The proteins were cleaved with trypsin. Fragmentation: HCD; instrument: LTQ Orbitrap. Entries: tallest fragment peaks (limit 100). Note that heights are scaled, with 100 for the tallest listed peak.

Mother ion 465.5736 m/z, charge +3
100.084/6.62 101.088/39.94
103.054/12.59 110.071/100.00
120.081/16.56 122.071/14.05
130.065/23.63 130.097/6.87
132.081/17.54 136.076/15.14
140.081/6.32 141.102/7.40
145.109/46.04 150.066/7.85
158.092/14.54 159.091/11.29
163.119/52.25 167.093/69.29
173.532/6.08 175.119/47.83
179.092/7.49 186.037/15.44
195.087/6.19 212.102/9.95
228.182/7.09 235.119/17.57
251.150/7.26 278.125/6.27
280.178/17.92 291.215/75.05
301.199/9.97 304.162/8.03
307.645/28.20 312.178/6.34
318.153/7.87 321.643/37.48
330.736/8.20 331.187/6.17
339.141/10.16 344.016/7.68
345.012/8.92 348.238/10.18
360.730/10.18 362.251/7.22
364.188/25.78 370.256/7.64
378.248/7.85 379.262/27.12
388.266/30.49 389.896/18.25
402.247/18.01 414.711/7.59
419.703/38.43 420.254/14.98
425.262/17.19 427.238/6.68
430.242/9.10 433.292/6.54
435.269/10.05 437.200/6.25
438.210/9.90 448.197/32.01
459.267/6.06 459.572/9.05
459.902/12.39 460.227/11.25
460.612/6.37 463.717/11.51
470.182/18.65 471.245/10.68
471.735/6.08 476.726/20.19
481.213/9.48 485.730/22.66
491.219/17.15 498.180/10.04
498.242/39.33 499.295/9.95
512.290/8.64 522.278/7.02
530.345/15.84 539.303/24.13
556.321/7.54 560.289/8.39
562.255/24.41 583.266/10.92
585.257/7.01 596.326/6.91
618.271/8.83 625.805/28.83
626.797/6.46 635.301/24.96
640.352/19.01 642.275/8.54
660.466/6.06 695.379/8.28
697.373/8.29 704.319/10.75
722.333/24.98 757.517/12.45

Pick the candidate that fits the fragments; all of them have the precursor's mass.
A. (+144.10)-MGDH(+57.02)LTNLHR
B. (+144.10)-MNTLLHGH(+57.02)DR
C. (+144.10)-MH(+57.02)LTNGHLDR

Which one? A, (+144.10)-MGDH(+57.02)LTNLHR.

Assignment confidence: 90%
Fragment assignments:
mz,ion
175.119,y1
312.178,y2
425.262,y3
539.303,y4
640.352,y5
560.289,y9(2+)
448.197,b3
642.275,b4
321.643,b4(2+)
485.730,b7(2+)
158.092,y1-NH3
522.278,y4-NH3
419.703,b6-H2O(2+)
476.726,b7-H2O(2+)
459.572,precursor-H2O(3+)
459.902,precursor-NH3(3+)
110.071,imm H
145.109,tag ion